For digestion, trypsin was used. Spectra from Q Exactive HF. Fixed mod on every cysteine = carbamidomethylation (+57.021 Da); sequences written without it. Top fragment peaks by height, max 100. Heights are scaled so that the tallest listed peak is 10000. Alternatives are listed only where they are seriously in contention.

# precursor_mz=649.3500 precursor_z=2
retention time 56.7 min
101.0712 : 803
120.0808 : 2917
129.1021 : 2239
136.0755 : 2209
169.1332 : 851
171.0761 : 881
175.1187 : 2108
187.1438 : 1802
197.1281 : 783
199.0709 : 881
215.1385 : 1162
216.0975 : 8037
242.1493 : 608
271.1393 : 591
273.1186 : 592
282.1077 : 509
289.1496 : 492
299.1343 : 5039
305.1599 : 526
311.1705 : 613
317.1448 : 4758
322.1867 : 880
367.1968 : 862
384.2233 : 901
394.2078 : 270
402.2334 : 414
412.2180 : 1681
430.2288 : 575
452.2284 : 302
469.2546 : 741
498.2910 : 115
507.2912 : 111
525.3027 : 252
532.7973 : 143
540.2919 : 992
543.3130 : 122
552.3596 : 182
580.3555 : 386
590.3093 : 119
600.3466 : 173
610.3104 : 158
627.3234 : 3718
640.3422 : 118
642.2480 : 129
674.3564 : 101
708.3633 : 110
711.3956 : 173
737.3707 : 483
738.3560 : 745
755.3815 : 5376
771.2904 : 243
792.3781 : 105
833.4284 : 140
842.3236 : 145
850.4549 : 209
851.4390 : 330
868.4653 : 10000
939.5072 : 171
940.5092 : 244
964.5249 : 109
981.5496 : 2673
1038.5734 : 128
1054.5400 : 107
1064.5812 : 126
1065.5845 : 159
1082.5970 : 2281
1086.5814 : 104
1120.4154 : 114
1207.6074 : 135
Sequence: TNTILQSAFFR, probability 99%
Modified residues: none | Matched intensity: 82% | Backbone bonds with an ion: 9 of 10 | Measured neutral mass: 1296.685 Da | Order not fixed by the main ion series: T1-N2
Annotation:
101.0712 Q immonium
120.0808 F immonium
175.1187 y1
187.1438 int(TI-CO)
197.1281 int(TI-H2O)
199.0709 b2-NH3
215.1385 int(TI)
216.0975 b2
242.1493 int(LQ)
289.1496 a3
299.1343 b3-H2O
305.1599 y2-NH3
317.1448 b3
322.1867 y2
402.2334 a4
412.2180 b4-H2O
430.2288 b4
452.2284 y3-NH3
469.2546 y3
525.3027 b5-H2O
532.7973 y9-H2O++
540.2919 y4
543.3130 b5
590.3093 y10-NH3++
627.3234 y5
640.3422 prec-H2O++
737.3707 y6-H2O
738.3560 y6-NH3
755.3815 y6
850.4549 y7-H2O
851.4390 y7-NH3
868.4653 y7
964.5249 y8-NH3
981.5496 y8
1064.5812 y9-H2O
1065.5845 y9-H2O isotope
1082.5970 y9